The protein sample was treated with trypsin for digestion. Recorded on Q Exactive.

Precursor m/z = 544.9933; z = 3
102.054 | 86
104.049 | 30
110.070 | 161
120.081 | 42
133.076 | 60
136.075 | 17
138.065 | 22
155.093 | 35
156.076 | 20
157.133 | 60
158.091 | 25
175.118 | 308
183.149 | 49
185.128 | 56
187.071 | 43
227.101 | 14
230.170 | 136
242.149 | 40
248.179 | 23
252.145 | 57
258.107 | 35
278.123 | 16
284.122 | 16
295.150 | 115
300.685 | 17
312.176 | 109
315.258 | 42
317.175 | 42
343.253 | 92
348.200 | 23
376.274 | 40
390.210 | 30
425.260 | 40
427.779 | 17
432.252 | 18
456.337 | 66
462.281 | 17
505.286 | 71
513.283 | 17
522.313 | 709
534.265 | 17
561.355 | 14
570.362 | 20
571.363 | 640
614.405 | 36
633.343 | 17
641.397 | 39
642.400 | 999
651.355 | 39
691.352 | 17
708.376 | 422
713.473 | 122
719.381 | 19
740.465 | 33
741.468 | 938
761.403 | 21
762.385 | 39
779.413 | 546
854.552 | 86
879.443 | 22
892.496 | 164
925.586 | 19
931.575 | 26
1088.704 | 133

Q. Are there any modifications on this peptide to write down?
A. Yes - a TMT 6/10/11-plex tag on the N-terminus.

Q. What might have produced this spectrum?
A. (+229.16)-ILDAVIAGEPIHR [high, 99%]

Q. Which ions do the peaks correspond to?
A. 102.054 imm. E, 110.070 imm. H, 157.133 int(IA-CO), 158.091 y1-NH3, 175.118 y1, 185.128 int(IA), 187.071 int(DA), 227.101 int(EP), 230.170 tag ion, 242.149 int(IAG), 258.107 int(AGE), 284.122 int(GEP), 295.150 y2-NH3, 312.176 y2, 315.258 a1, 317.175 y5-H2O++, 343.253 b1, 348.200 int(PIH), 390.210 y7++, 425.260 y3, 456.337 b2, 505.286 y4-NH3, 522.313 y4, 571.363 b3, 614.405 a4, 633.343 y5-H2O, 642.400 b4, 651.355 y5, 691.352 y6-NH3, 708.376 y6, 713.473 a5, 741.468 b5, 761.403 y7-H2O, 762.385 y7-NH3, 779.413 y7, 854.552 b6, 892.496 y8, 925.586 b7

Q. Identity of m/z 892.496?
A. Ion y8 is the peak at m/z 892.496: the last 8 residues (IAGEPIHR), charge 1+.

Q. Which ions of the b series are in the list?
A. b1, b2, b3, b4, b5, b6 and b7.

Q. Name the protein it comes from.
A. 116 kDa U5 small nuclear ribonucleoprotein component (NEMVEDRAFT_v1g189775, A7SGZ8), residues 794 to 806.

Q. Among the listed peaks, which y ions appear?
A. y1, y2, y3, y4, y5, y6, y7 and y8.